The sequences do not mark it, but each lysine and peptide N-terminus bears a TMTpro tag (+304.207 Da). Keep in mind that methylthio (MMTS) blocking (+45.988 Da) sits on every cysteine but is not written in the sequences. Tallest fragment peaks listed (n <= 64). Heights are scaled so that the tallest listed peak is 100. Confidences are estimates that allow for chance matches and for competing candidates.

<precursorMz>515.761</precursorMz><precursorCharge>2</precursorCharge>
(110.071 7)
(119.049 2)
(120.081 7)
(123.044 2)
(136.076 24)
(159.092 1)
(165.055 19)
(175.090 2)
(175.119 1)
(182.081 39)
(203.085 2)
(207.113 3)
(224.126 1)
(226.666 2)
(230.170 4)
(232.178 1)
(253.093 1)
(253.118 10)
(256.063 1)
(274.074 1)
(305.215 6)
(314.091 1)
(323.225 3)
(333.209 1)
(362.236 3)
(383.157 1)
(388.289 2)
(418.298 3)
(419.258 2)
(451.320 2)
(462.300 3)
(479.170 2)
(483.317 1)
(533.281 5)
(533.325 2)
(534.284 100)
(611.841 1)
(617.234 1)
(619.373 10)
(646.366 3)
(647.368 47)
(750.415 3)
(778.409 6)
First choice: GGDLMAY
Probability: 0.99
Molecular formula: C39[13C]7H72N8[15N]2O14S; Monoisotopic mass: 1029.5126 Da; Explained intensity: 75%; Bond coverage: 6 of 6; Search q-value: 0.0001; Source protein: Heterogeneous nuclear ribonucleoprotein K (HNRNPK, P61978); Position in protein: 317-323; Species: Homo sapiens; Peptide ends: one end was not made by the enzyme; Order taken from the database: none
Labelled peaks:
imm(Y)	136.076
internal-MA-CO	175.090
y1	182.081
internal-MA	203.085
y2	253.118
intact tag	305.215
b1	362.236
b2	419.258
b3	534.284
a4	619.373
b4	647.368
a5	750.415
b5	778.409

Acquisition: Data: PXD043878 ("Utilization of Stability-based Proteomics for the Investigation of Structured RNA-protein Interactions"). Taxonomy: Homo sapiens. Digested with trypsin. Acquisition details: instrument Orbitrap Exploris 480, fragmentation HCD.